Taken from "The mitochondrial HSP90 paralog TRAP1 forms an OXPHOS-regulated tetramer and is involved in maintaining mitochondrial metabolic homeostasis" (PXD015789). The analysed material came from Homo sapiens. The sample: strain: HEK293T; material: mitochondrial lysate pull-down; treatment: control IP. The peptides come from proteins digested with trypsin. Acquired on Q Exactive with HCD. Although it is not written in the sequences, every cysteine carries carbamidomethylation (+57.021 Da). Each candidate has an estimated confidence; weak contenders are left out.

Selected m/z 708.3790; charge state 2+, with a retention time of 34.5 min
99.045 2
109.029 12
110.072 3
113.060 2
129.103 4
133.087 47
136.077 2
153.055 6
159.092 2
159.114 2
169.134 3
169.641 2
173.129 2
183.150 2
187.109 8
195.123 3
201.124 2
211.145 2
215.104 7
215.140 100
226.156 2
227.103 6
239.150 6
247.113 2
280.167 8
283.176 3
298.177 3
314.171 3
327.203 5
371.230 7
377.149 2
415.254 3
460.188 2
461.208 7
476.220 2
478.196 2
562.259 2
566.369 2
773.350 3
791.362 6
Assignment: DVVM[Oxidation]TQTPLSLPV (almost certain, 99%)
Mods: oxidation on M4
Chemical formula: C62H106N14O21S
Theoretical neutral mass: 1414.7378 Da
Mass error: +4.0 ppm
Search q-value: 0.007
Cleavage: one end was not made by the enzyme
Ion assignments: 215.14 y2, 280.17 internal PLS-H2O, 187.11 a2, 215.10 b2, 461.21 b4, 791.36 b7, 314.17 b3, 773.35 b7-H2O, 298.18 internal PLS, 415.25 y4, 377.15 internal M[Oxidation]TQ, 173.13 internal LS-CO, 476.22 internal VM[Oxidation]TQ, 211.15 internal PL, 562.26 b5, 478.20 internal M[Oxidation]TQT, 247.11 internal VM[Oxidation], 183.15 internal PL-CO, 201.12 internal LS